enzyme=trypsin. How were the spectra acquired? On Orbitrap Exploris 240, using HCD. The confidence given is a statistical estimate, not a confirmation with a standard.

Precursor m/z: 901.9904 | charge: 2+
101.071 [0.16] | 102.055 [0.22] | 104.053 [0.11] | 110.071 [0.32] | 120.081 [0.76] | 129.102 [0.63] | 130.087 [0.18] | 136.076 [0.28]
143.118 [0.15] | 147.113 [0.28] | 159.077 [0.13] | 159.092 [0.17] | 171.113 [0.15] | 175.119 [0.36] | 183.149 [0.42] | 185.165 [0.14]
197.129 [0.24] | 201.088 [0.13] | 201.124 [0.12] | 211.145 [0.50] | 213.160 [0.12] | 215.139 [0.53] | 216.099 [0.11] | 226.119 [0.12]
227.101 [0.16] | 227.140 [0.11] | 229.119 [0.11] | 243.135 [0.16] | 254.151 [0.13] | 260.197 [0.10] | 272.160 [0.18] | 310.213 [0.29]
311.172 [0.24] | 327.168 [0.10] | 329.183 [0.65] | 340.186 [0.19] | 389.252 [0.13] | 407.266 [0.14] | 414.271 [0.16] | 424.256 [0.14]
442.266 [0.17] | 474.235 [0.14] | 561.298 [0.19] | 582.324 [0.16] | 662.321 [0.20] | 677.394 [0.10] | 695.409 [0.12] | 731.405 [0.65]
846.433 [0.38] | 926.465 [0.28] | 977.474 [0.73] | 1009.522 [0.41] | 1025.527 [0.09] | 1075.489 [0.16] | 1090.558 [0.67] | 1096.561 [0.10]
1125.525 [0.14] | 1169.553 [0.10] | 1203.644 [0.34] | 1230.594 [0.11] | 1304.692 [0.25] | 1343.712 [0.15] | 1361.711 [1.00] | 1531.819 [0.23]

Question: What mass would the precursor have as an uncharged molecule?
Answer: 1801.966 Da, the result of (m/z minus 1.00728) times 2.

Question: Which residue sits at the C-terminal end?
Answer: R, that is, arginine.

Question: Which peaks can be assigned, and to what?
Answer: imm(M) 104.053; int(IG-CO) 143.118; b2 159.077; int(IG) 171.113; y1 175.119; int(TL-H2O) 197.129; int(TL) 215.139; b3-H2O 254.151; b3 272.160; b4-H2O 311.172; b4 329.183; y3 389.252; a5 414.271; b5-H2O 424.256; b5 442.266; y5 561.298; b7-H2O 582.324; b8-H2O 695.409; y7 731.405; y8 846.433; y9 977.474; y10 1090.558; y11 1203.644; y12 1304.692; y13-H2O 1343.712; y13 1361.711; y15 1531.819

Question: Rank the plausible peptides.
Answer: SAIGIGTLLMDGLGDTIR (0.99)

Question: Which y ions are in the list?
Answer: y1, y3, y5, y7, y8, y9, y10, y11, y12, y13 and y15.

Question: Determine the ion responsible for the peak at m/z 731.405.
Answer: mz=731.405; ion=y7; description=the last 7 residues (GLGDTIR), charge 1+

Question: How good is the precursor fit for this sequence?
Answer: The calculated value is m/z 901.9877, and the resulting error is +3.0 ppm.

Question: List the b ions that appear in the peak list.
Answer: b2, b3, b4 and b5.